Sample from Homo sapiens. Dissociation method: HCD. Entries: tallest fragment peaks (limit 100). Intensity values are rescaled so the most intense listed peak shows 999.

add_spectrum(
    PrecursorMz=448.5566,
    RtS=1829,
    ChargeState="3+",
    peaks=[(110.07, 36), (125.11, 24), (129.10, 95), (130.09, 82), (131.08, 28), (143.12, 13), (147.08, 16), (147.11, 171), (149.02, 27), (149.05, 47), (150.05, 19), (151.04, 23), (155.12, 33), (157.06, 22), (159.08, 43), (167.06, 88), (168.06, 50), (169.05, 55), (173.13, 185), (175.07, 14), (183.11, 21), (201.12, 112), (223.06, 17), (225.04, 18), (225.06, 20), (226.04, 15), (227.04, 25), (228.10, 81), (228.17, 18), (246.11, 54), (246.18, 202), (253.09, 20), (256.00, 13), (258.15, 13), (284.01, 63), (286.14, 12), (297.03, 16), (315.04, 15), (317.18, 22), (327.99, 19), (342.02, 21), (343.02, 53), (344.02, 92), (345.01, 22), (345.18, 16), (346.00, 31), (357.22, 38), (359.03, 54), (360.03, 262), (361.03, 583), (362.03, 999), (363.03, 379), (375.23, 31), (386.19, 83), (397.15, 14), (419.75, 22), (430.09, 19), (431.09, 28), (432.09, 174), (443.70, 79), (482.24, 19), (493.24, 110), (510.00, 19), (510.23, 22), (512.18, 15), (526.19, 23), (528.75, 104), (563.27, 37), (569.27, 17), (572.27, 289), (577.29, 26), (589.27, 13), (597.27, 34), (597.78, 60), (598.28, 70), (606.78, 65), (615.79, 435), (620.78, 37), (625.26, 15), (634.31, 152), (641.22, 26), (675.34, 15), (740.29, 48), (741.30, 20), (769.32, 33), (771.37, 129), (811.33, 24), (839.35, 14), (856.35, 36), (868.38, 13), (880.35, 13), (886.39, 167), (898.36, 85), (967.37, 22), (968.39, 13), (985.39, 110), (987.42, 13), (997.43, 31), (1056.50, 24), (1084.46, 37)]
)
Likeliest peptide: LSSAVDHGSDEVK, 0.99
Mods: none
Elemental formula: C55H90N16O23
Mass error: +8.5 ppm
Matched intensity: 40%
Protein match: T-complex protein 1 subunit beta (CCT2, P78371)
Location: 142-154
Explained peaks:
  110.07 Imm-H
  129.10 y(1)-H2O
  130.09 y(1)-NH3
  147.11 y(1)
  173.13 a(2)
  183.11 b(2)-H2O
  201.12 b(2)
  228.10 int SSA-H2O
  228.17 y(2)-H2O
  246.11 int SSA
  246.18 y(2)
  258.15 int SAV
  286.14 int AVD
  345.18 int SSAV
  357.22 y(3)-H2O
  375.23 y(3)
  386.19 y(7)++
  397.15 int DHGS
  443.70 y(8)++
  493.24 y(9)++
  528.75 y(10)++
  563.27 y(11)-H2O++
  572.27 y(11)++
  577.29 y(5)
  606.78 y(12)-H2O++
  615.79 y(12)++
  634.31 y(6)
  771.37 y(7)
  868.38 y(8)-H2O
  886.39 y(8)
  1056.50 y(10)